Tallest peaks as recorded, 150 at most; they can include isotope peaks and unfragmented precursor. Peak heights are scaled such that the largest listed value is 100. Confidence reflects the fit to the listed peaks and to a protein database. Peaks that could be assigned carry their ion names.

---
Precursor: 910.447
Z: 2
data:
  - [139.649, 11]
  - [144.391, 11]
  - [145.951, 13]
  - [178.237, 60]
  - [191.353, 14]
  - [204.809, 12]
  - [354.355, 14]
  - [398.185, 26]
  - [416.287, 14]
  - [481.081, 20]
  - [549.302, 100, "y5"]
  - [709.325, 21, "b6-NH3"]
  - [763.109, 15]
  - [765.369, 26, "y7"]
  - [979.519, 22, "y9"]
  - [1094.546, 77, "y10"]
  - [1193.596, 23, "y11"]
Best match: QTPWNVDTISEPGFTK
Estimated probability: 90%
PTMs: none | Elemental formula: C82H122N20O27 | Theoretical neutral mass: 1818.8788 Da | Share of listed intensity explained: 56% | Backbone bonds with an ion: 5 of 15 | Order not shown by the fragments: Q1-N5, T8-I9, S10-E11, P12-K16

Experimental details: Organisms in this study: Spodoptera frugiperda and Trichoplusia ni. Conditions of this sample: strain: High Five; material: cells; extract: tryptic peptides, high pH reversed-phase prefractionated; method: MaxQuant Andromeda peak list, HCD FTMS. For digestion, trypsin was used. Note that fragments of known charge are reported as if singly charged.